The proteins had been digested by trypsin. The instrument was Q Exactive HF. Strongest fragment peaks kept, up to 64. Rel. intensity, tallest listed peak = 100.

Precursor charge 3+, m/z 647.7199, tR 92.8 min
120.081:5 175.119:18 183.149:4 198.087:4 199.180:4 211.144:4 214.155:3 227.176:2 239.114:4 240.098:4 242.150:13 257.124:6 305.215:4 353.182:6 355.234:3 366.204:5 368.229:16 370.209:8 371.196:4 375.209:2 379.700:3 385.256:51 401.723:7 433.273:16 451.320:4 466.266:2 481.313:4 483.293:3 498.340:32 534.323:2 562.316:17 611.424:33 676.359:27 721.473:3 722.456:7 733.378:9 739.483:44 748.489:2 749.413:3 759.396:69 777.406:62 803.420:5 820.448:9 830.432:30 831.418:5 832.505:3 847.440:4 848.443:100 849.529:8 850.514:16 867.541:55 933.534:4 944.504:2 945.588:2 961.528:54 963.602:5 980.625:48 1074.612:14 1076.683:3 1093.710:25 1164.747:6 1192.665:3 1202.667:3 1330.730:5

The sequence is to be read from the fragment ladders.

Neutral precursor mass: 1940.138 Da, from m/z 647.7199 at charge 3+.

y ladder, starting at 19.018 for water plus a proton, read from the C-terminus:
y1 175.119: +156.101 = R
y3 385.256: +210.137 = a gap, perhaps L/I + P
y4 498.340: +113.084 = L/I
y5 611.424: +113.084 = L/I
y6 739.483: +128.059 = Q
y7 867.541: +128.058 = Q
y8 980.625: +113.084 = L/I
y9 1093.710: +113.085 = L/I
y10 1164.747: +71.037 = A
The whole peptide (MH+) lies 776.40 above the last y ion, matching residues not identified by this step

b ladder (N-terminus first), start = proton (1.007):
b1 433.273: +432.266 = Q with the terminal +304.21
b2 562.316: +129.043 = E
b3 676.359: +114.043 = N
b4 777.406: +101.047 = T
b5 848.443: +71.037 = A
b6 961.528: +113.085 = L/I
b7 1074.612: +113.084 = L/I
b8 1202.667: +128.055 = Q
b9 1330.730: +128.063 = Q

Sequence with mass gaps: [TMTpro]-QENTALLQQLL<210.137>R. Read L as L or I.

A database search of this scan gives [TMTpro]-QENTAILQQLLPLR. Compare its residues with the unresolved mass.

The gap of 210.137 is PL, calculated 210.137.
Whole peptide: calculated 1940.138 Da, measured 1940.138.

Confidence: very strong, 99%
Ion assignments:
y1 175.12
internal LP-CO 183.15
internal IL-CO 199.18
internal LP 211.14
internal LQ-CO 214.16
internal IL 227.18
internal LQ 242.15
internal QQ 257.12
whole tag 305.22
internal ILQ 355.23
y3-NH3 368.23
internal LQQ 370.21
y3 385.26
b1 433.27
y4-NH3 481.31
internal ILQQ 483.29
y4 498.34
a2 534.32
b2 562.32
y5 611.42
b3 676.36
y6-NH3 722.46
y6 739.48
a4 749.41
b4-H2O 759.40
b4 777.41
a5 820.45
b5-H2O 830.43
b5-NH3 831.42
b5 848.44
y7-NH3 850.51
y7 867.54
a6 933.53
b6-NH3 944.50
b6 961.53
y8-NH3 963.60
y8 980.63
b7 1074.61
y9-NH3 1076.68
y9 1093.71
y10 1164.75
b8 1202.67
b9 1330.73